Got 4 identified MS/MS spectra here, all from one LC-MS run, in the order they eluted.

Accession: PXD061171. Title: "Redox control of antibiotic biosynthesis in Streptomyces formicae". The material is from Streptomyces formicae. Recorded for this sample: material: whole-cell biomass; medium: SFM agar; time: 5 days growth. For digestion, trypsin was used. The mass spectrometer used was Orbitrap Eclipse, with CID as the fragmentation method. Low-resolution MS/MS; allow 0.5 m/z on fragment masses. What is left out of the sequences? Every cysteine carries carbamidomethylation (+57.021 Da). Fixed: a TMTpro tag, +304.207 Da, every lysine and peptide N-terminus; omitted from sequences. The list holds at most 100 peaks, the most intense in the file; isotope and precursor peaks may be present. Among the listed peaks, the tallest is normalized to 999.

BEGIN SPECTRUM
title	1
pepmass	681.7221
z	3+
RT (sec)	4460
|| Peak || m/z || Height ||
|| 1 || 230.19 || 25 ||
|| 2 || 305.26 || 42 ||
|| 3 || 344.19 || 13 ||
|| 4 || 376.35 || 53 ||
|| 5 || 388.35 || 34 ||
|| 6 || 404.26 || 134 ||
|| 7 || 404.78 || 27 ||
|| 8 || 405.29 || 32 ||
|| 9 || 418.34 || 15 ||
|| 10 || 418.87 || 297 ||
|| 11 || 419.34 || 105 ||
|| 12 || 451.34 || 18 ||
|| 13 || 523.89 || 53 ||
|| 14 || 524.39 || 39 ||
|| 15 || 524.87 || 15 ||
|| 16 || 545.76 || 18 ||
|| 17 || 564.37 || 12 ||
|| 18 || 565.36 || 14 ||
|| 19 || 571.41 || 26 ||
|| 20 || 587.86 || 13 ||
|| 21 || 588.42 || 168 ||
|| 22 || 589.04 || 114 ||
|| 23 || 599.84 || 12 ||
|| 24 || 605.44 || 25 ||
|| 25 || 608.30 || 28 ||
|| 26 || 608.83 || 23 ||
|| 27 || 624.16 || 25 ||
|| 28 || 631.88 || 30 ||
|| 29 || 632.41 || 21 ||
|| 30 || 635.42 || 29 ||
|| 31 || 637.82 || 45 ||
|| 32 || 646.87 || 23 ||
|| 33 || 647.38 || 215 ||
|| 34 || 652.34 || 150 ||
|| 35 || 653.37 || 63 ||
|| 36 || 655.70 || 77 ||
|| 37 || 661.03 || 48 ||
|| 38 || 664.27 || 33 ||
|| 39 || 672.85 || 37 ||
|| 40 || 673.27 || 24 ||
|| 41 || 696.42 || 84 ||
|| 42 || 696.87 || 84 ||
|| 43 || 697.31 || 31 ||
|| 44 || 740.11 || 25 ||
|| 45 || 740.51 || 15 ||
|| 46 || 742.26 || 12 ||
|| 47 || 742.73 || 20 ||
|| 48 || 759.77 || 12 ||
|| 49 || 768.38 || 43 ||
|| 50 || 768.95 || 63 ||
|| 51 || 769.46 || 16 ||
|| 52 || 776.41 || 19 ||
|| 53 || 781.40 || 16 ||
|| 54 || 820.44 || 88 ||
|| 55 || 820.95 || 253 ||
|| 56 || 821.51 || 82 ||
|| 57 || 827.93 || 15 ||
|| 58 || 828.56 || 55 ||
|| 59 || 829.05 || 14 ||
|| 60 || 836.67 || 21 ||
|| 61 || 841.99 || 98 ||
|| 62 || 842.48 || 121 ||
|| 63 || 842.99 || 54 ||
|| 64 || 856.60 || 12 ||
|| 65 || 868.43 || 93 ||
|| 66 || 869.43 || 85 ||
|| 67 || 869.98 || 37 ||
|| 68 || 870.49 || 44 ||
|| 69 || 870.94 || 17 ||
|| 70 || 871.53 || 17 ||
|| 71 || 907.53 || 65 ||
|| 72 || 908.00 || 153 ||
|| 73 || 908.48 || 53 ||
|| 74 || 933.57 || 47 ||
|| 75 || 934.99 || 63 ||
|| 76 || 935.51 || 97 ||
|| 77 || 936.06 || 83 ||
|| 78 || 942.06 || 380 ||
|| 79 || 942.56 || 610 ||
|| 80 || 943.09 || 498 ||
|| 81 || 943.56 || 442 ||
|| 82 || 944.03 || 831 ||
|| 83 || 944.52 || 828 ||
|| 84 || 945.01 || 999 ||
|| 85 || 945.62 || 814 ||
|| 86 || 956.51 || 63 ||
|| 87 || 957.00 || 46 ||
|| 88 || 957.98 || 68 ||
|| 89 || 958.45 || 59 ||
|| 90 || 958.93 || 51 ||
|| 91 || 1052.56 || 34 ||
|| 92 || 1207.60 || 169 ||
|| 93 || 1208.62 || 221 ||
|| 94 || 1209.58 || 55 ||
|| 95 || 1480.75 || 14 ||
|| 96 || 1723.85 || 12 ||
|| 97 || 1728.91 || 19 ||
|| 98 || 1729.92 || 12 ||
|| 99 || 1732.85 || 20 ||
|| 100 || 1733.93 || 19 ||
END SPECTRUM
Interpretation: VKPLESESGFWR 0.90
Mass error: -0.1 ppm; Matched intensity: 17%; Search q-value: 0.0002; Source protein: Ferric nitrobindin-like protein (KY5_3785c, A0A291QBG2); Taxon: Streptomyces formicae; Order not fixed by the main ion series: none
Peak identities:
* 376.35 = a1
* 404.26 = b1
* 418.87 = b2 2+
* 523.89 = b4 2+
* 588.42 = b5 2+
* 631.88 = b6 2+
* 652.34 = y5
* 653.37 = y5 13C
* 696.42 = b7 2+
* 740.11 = b8 2+
* 768.38 = b9 2+
* 781.40 = y6
* 820.44 = y11 2+
* 836.67 = b2
* 842.48 = b10 2+
* 868.43 = y7
* 933.57 = b3
* 935.51 = b11 2+
* 1207.60 = y10

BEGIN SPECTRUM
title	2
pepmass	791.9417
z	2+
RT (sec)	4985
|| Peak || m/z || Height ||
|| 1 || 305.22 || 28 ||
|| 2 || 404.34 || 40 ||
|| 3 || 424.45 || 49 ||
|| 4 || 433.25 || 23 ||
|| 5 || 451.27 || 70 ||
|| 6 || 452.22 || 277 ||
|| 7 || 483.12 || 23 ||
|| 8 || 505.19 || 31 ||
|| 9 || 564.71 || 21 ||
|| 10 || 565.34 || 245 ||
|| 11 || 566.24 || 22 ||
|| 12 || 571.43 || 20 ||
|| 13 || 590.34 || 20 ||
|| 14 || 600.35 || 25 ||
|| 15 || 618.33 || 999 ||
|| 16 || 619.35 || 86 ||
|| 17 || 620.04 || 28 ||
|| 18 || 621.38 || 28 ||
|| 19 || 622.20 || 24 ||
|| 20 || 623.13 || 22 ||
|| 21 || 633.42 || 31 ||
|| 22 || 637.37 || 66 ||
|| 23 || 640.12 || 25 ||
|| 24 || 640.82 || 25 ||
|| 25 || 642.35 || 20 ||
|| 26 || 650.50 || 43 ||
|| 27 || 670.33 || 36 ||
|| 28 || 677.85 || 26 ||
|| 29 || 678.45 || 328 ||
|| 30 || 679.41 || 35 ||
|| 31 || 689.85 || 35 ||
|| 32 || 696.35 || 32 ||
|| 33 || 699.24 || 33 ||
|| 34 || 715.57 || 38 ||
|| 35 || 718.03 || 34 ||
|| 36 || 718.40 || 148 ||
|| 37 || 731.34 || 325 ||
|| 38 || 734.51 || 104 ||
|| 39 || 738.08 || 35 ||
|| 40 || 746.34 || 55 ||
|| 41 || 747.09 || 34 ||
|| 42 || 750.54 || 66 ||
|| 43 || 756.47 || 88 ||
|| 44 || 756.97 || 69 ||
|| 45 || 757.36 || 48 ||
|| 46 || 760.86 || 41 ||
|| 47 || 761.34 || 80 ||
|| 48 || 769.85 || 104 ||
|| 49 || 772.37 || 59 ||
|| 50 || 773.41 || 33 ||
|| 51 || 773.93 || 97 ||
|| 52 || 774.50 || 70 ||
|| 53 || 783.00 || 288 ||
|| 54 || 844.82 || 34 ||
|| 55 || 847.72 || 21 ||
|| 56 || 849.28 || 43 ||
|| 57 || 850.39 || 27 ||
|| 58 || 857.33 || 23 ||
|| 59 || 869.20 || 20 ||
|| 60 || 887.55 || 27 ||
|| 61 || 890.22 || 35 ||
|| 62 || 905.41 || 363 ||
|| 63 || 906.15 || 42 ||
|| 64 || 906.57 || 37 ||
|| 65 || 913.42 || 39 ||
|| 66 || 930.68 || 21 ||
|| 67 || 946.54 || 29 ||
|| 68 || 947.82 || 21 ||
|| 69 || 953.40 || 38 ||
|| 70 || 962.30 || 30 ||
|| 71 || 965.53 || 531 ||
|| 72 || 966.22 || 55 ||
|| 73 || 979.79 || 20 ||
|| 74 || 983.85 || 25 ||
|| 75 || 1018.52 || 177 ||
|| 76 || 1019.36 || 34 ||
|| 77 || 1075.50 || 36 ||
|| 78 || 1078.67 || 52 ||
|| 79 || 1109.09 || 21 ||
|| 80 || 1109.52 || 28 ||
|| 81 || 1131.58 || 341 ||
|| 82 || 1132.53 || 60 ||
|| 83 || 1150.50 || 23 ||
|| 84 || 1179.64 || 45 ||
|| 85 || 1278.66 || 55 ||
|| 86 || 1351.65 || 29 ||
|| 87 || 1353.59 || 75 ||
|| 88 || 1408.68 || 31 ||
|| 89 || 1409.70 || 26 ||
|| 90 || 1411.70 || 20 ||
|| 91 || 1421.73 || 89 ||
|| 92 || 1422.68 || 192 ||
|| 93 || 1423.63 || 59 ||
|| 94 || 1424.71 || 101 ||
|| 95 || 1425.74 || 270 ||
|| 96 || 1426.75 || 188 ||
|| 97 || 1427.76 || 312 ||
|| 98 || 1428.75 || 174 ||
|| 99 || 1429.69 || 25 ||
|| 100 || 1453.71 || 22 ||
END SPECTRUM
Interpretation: FLLDGDLTTAGR 0.99
Mass error: +0.1 ppm; Matched intensity: 48%; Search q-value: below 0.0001; Source protein: FHA domain-containing protein (KY5_1113c, A0A291Q319); Taxon: Streptomyces formicae; Order not fixed by the main ion series: D4-D6, T9-A10
Peak identities:
* 404.34 = y4
* 452.22 = b1
* 505.19 = y5
* 565.34 = b2
* 600.35 = y6-H2O
* 618.33 = y6
* 619.35 = y6 13C
* 650.50 = a3
* 678.45 = b3
* 679.41 = b3 13C
* 772.37 = y8-H2O
* 783.00 = precursor-H2O 2+
* 905.41 = y9
* 965.53 = b6
* 1018.52 = y10
* 1019.36 = y10 13C
* 1078.67 = b7
* 1131.58 = y11
* 1132.53 = y11 13C
* 1179.64 = b8
* 1351.65 = b10
* 1408.68 = b11
* 1409.70 = b11 13C

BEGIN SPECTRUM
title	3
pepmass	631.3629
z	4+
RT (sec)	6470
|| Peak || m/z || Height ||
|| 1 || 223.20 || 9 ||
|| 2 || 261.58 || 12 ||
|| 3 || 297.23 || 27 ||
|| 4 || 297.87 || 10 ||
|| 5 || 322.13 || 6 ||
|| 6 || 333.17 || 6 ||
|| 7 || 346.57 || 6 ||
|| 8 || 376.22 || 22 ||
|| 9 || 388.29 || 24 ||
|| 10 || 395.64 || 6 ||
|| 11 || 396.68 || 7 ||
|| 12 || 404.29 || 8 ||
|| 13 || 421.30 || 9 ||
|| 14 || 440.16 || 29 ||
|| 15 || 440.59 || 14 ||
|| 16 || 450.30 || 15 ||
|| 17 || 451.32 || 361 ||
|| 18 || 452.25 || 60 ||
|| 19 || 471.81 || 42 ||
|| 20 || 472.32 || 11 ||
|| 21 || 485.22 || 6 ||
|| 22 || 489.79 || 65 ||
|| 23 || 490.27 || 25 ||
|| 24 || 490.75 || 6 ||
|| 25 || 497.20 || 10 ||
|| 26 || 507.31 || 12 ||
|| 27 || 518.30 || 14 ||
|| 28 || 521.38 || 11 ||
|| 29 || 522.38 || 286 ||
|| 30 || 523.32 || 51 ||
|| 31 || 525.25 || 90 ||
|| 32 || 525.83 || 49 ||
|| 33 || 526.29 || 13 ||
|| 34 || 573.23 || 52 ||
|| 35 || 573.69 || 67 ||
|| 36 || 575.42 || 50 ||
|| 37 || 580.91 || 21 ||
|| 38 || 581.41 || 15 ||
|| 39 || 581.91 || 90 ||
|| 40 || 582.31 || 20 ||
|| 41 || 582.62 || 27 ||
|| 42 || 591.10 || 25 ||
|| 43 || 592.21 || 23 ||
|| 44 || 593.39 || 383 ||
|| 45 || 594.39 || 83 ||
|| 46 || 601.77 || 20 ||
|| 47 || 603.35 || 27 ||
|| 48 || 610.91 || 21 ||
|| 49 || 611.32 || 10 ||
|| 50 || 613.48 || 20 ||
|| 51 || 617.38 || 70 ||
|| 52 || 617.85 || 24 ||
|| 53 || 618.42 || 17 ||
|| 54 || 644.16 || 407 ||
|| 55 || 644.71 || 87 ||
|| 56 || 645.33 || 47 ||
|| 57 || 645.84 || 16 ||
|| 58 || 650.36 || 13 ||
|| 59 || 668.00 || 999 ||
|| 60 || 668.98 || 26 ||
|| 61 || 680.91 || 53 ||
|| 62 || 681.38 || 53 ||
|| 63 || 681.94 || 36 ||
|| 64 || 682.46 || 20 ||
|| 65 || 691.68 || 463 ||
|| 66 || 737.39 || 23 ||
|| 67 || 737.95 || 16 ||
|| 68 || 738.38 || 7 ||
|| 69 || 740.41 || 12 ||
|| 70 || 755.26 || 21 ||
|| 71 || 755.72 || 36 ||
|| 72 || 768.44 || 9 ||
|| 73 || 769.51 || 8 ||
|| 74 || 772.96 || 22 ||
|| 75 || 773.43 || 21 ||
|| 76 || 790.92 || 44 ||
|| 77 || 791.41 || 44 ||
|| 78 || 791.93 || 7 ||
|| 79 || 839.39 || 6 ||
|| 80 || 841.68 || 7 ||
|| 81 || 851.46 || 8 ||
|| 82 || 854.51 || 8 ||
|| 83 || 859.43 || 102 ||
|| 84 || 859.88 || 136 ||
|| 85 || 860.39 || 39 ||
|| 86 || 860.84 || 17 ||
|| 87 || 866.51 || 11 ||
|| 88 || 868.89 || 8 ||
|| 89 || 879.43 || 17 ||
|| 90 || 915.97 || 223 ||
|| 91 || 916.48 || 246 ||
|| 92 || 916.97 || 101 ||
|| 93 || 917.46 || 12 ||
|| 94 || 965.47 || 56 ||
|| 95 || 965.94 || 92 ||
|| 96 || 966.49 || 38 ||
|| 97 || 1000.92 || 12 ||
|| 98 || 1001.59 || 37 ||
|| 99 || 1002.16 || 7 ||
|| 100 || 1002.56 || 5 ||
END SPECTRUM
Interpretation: DMVTGAVALAEFAHIVAAK 0.99
Mass error: +0.1 ppm; Matched intensity: 34%; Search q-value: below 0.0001; Source protein: Fructose-bisphosphate aldolase (KY5_4254, A0A291QCC4); Taxon: Streptomyces formicae; Order not fixed by the main ion series: D1-V7, E11-A13
Peak identities:
* 451.32 = y1
* 452.25 = y1 13C
* 522.38 = y2
* 525.25 = b8 2+
* 575.42 = y3-H2O
* 581.91 = b9 2+
* 593.39 = y3
* 594.39 = y3 13C
* 617.38 = b10 2+
* 680.91 = y10 2+
* 772.96 = y12 2+
* 790.92 = b13 2+
* 859.88 = b14 2+
* 916.48 = b15 2+
* 965.94 = b16 2+

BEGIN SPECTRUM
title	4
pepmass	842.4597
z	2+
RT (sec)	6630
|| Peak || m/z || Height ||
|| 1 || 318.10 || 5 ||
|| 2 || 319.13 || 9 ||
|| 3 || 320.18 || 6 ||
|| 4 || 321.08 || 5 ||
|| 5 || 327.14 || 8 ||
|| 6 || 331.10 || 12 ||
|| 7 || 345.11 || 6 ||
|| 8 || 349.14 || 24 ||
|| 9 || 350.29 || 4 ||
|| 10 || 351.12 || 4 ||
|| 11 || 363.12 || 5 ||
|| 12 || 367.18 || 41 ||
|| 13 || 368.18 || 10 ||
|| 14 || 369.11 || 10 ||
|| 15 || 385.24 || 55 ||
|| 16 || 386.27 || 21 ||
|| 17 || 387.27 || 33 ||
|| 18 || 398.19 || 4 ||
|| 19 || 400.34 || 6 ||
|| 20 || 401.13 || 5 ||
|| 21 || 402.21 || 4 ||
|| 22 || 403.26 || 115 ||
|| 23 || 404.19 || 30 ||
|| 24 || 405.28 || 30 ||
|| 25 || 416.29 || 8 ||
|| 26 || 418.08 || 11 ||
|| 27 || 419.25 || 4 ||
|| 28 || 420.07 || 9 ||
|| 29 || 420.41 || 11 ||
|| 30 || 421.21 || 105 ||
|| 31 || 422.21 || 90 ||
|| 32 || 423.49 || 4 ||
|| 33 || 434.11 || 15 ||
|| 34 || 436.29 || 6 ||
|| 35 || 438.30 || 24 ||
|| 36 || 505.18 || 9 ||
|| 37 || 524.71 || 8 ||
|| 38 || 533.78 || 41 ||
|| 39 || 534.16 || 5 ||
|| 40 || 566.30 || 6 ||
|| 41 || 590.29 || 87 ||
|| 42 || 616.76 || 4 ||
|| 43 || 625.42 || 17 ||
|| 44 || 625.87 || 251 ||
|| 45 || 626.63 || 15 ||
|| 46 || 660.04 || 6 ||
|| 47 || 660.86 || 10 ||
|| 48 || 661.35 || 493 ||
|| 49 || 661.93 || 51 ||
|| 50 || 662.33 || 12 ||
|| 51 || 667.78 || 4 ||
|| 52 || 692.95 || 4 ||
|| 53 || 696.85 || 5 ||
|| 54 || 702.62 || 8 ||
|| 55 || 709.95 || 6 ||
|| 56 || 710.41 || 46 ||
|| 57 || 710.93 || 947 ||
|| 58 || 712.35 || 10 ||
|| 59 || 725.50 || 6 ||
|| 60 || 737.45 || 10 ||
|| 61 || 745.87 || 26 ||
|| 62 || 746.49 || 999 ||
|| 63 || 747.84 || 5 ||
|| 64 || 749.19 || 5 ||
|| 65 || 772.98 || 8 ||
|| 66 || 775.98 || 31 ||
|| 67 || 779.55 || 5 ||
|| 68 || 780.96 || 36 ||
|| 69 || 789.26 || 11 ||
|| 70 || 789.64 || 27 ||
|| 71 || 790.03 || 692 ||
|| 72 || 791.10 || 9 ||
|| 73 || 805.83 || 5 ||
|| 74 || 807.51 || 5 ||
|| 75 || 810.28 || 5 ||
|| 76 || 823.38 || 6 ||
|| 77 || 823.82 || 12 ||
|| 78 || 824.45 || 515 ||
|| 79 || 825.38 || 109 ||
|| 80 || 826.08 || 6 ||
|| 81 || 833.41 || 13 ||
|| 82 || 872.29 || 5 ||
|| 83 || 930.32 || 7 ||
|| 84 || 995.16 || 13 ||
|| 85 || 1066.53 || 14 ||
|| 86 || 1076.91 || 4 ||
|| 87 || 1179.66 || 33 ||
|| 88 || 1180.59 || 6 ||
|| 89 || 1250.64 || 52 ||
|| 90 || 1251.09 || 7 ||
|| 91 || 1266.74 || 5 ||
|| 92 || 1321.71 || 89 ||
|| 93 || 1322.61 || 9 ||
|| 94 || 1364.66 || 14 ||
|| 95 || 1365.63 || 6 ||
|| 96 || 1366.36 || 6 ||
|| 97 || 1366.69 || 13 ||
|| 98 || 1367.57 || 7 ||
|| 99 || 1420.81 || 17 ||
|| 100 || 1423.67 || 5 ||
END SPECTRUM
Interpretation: AFTLEEALAAVASS 0.90
Mass error: -0.2 ppm; Matched intensity: 3%; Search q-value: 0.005; Source protein: Phosphoribosyl isomerase A (priA, A0A291Q6C7); Taxon: Streptomyces formicae; Order not fixed by the main ion series: A1-L8, V11-S14
Peak identities:
* 1179.66 = b8
* 1180.59 = b8 13C
* 1250.64 = b9
* 1321.71 = b10
* 1322.61 = b10 13C